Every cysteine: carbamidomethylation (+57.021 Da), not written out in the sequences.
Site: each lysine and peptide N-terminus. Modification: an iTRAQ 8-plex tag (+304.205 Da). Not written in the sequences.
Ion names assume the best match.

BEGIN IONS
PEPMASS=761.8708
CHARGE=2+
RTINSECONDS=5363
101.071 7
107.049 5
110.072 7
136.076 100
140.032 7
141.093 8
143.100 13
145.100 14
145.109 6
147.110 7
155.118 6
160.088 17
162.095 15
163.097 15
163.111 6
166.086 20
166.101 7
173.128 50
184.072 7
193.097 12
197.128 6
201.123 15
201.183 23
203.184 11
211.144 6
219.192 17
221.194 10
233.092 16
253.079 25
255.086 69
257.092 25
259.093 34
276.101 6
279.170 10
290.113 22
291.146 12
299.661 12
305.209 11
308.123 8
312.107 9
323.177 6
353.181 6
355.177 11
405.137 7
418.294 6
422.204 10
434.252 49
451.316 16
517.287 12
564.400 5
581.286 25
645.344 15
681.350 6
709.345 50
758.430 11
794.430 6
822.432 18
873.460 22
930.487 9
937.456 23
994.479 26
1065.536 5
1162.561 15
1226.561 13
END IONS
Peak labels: 166.086: y1 +F, 279.170: y2 +I, 434.252: b1 +E, 581.286: b2 +M(+15.99), 709.345: b3 +Q, 822.432: b4 +L, 937.456: b5 +D, 994.479: b6 +G, 517.287: b2-CH4SO, 645.344: b3-CH4SO, 758.430: b4-CH4SO, 873.460: b5-CH4SO, 1226.561: b8-H2O, 681.350: a3, 794.430: a4, 290.113: internal GYS-H2O, 308.123: internal GYS, 101.071: immonium Q, 136.076: immonium Y
Putative peptide: EM(+15.99)QLDGYSIF
Match confidence: firm, 99%
Molecular formula: C61[13C]7H103N14[15N]O22S; Theoretical neutral mass: 1521.7328 Da; Precursor mass error: -3.8 ppm; Bonds covered: 8 of 9; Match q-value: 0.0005; Order taken from the database: Y7-S8

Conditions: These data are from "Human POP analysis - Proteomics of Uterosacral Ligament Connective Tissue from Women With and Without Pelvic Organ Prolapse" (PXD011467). Source organism: Homo sapiens. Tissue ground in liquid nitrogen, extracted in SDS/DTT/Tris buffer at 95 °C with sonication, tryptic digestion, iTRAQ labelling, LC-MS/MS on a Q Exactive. Cleaved with trypsin. MS used: Q Exactive.